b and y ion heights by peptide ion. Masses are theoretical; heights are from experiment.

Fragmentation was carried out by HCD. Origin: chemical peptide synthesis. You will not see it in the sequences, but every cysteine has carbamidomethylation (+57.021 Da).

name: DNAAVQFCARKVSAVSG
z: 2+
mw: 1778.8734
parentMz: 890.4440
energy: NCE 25
# m/z  Intensity  ion
163.07  0.06  y2
230.08  0.20  b2
301.11  0.52  b3
372.15  0.98  b4
471.22  0.47  b5
599.28  0.13  b6
631.31  0.10  b11 2+
647.37  0.12  y7
655.34  0.26  y12 2+
680.84  0.61  b12 2+
704.87  0.26  y13 2+
724.36  0.22  b13 2+
740.39  0.22  y14 2+
746.35  0.14  b7
759.88  0.52  b14 2+
775.91  0.19  y15 2+
809.41  1.00  b15 2+
832.93  0.76  y16 2+
852.93  0.77  b16 2+
1034.54  0.16  y10
1133.52  0.09  b10
1181.61  0.31  y11
1261.61  0.07  b11
1309.67  0.36  y12
$$$$

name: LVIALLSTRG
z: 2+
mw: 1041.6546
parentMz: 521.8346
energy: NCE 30
# m/z  Intensity  ion
213.16  0.62  b2
323.70  0.04  y6 2+
326.24  0.17  b3
333.19  0.08  y3
397.28  0.21  b4
420.22  0.41  y4
510.36  0.11  b5
533.30  0.62  y5
646.39  0.53  y6
717.43  0.84  y7
830.51  1.00  y8
929.58  0.09  y9
$$$$

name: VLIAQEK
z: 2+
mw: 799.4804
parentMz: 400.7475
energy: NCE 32
# m/z  Intensity  ion
147.11  0.06  y1
213.16  0.28  b2
276.16  0.22  y2
326.24  0.01  b3
404.21  0.13  y3
475.25  0.66  y4
588.34  1.00  y5
701.42  0.30  y6
$$$$

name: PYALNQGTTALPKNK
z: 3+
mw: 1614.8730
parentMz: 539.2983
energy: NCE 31
# m/z  Intensity  ion
131.08  0.05  y2 2+
147.11  0.30  y1
243.66  0.09  y4 2+
261.12  0.25  b2
261.16  0.17  y2
300.20  0.04  y5 2+
332.16  0.23  b3
386.24  0.11  y7 2+
445.24  0.13  b4
486.30  1.00  y4
559.29  0.11  b5
586.33  0.14  y11 2+
599.39  0.22  y5
642.87  0.09  y12 2+
670.42  0.20  y6
678.39  0.28  y13 2+
687.35  0.09  b6
735.39  0.05  b14 2+
759.92  0.19  y14 2+
771.47  0.28  y7
872.52  0.11  y8
929.54  0.12  y9
1017.50  0.03  b10
$$$$

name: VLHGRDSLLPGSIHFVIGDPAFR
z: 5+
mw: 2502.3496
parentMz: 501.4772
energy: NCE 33
# m/z  Intensity  ion
175.12  0.24  y1
213.16  0.26  b2
245.64  1.00  y4 2+
303.16  0.02  y5 2+
322.19  0.69  y2
386.87  0.03  y10 3+
393.22  0.86  y3
424.57  0.04  y11 3+
439.75  0.13  b8 2+
490.28  0.89  y4
494.94  0.67  b14 3+
496.29  0.19  b9 2+
511.28  0.04  y9 2+
543.97  0.40  b15 3+
573.32  0.06  b11 2+
576.99  0.16  b16 3+
614.68  0.03  b17 3+
616.84  0.19  b12 2+
662.33  0.05  y6
672.03  0.05  b19 3+
673.38  0.16  b13 2+
741.91  0.36  b14 2+
775.41  0.03  y7
815.45  0.09  b15 2+
864.98  0.05  b16 2+
878.48  0.06  b8
991.57  0.13  b9
1021.55  0.03  y9
1345.76  0.05  b13
$$$$

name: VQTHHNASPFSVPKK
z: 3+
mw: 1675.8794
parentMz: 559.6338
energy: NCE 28
# m/z  Intensity  ion
147.11  0.16  y1
228.13  0.23  b2
275.21  0.02  y2
302.15  0.02  b5 2+
329.18  0.03  b3
353.22  0.01  y6 2+
359.17  0.16  b6 2+
372.26  0.47  y3
394.69  0.56  b7 2+
401.74  0.86  y7 2+
438.21  0.92  b8 2+
445.26  0.11  y8 2+
466.24  0.03  b4
471.33  0.06  y4
480.78  0.01  y9 2+
486.74  0.11  b9 2+
537.80  0.02  y10 2+
558.36  0.27  y5
603.30  0.08  b5
603.79  0.07  b11 2+
606.33  0.14  y11 2+
653.32  0.04  b12 2+
674.86  0.10  y12 2+
701.85  0.01  b13 2+
705.43  0.21  y6
717.34  0.06  b6
725.38  0.61  y13 2+
788.38  0.11  b7
789.41  0.17  y14 2+
802.48  1.00  y7
875.41  0.34  b8
889.51  0.17  y8
960.55  0.05  y9
1074.59  0.04  y10
1119.53  0.01  b10
1206.57  0.01  b11
1305.63  0.04  b12
$$$$

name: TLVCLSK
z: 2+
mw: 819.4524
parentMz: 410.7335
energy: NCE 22
# m/z  Intensity  ion
147.11  0.01  y1
215.14  0.29  b2
234.14  0.02  y2
303.67  0.02  y5 2+
314.21  0.02  b3
347.23  0.03  y3
360.21  0.04  y6 2+
474.24  0.01  b4
507.26  0.15  y4
587.32  0.01  b5
606.33  1.00  y5
674.35  0.01  b6
719.41  0.08  y6
$$$$

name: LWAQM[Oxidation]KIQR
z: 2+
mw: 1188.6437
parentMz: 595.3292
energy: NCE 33
# m/z  Intensity  ion
175.12  0.27  y1
300.17  0.71  b2
303.18  0.20  y2
346.20  0.03  y5 2+
371.21  0.14  b3
410.23  0.07  y6 2+
416.26  0.17  y3
445.75  0.61  y7 2+
499.27  0.02  b4
538.79  0.64  y8 2+
544.36  0.24  y4
691.39  0.22  y5
774.40  0.03  b6
819.45  0.30  y6
887.48  0.01  b7
890.49  1.00  y7
1076.57  0.05  y8
$$$$

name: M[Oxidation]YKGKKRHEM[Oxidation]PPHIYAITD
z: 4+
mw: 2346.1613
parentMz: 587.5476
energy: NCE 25
# m/z  Intensity  ion
134.04  0.23  y1
235.09  0.29  y2
311.11  0.01  b2
551.61  0.05  b13 3+
575.29  0.01  y14 3+
587.81  0.30  b9 2+
589.30  0.08  b14 3+
637.00  0.01  y16 3+
643.66  0.19  b15 3+
661.33  0.01  b10 2+
667.34  1.00  b16 3+
705.03  0.38  b17 3+
738.72  0.15  b18 3+
826.91  0.03  b13 2+
832.42  0.01  y7
883.45  0.01  b14 2+
1000.50  0.02  b16 2+
$$$$

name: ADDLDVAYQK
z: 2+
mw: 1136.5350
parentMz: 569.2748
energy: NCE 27
# m/z  Intensity  ion
147.11  0.27  y1
187.07  0.45  b2
275.17  0.14  y2
302.10  0.89  b3
415.18  0.07  b4
438.23  0.26  y3
476.24  0.05  y8 2+
509.27  0.48  y4
530.21  0.10  b5
608.34  0.33  y5
629.28  0.06  b6
723.37  1.00  y6
836.45  0.23  y7
951.48  0.43  y8
1066.51  0.08  y9
$$$$

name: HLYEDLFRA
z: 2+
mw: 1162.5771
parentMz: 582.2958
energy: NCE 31
# m/z  Intensity  ion
246.16  0.01  y2
251.15  0.51  b2
393.22  0.02  y3
414.21  0.03  b3
506.31  0.15  y4
537.77  0.02  b8 2+
543.26  0.01  b4
621.34  0.07  y5
658.28  0.04  b5
750.38  0.14  y6
771.37  0.02  b6
913.44  1.00  y7
918.44  0.01  b7
1026.53  0.43  y8
$$$$